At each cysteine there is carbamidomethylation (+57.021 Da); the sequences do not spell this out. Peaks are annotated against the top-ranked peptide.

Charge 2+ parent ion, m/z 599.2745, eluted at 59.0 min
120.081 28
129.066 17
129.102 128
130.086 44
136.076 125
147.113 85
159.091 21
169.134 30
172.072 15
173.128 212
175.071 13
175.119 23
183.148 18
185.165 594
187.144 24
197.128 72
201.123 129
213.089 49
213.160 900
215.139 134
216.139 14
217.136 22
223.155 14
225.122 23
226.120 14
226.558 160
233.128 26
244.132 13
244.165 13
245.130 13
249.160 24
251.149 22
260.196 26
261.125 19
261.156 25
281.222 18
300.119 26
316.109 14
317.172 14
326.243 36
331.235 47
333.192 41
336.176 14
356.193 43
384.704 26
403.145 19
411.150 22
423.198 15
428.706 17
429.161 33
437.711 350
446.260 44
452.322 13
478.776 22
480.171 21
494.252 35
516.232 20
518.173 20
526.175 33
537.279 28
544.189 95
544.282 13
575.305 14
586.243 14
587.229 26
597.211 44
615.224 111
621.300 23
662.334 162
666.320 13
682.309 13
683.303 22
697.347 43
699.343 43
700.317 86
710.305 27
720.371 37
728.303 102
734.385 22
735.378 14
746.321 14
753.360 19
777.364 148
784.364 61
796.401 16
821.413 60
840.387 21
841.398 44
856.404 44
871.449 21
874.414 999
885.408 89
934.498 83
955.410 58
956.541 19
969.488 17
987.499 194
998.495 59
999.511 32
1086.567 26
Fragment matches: imm F = 120.081, y1-H2O = 129.102, y1-NH3 = 130.086, y1 = 147.113, imm W = 159.091, a2 = 215.139, b2-H2O = 225.122, y2 = 333.192, y4 = 537.279, y5 = 666.320, y6 = 753.360, y7 = 840.387, y8 = 955.410
Top hit: EIDSSEGFWK
Match confidence: high, 90%
Molecular formula: C54H76N12O19
Matched intensity: 9%
Cleavages seen: 7 of 9
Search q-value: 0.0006
From protein: Glutamine synthetase, type I (Ferpe_1870, H9UEH6)
Protein positions: 148-157
Observed mass: 1196.534 Da
Cleavage: one end was not made by the enzyme

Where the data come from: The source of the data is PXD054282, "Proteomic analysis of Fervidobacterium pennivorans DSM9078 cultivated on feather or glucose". The sample under study is from Fervidobacterium pennivorans DSM 9078. Conditions of this sample: strain: DSM 9078; genome: CP003260. Protein cleavage by trypsin. For these measurements the instrument was Orbitrap Exploris 480.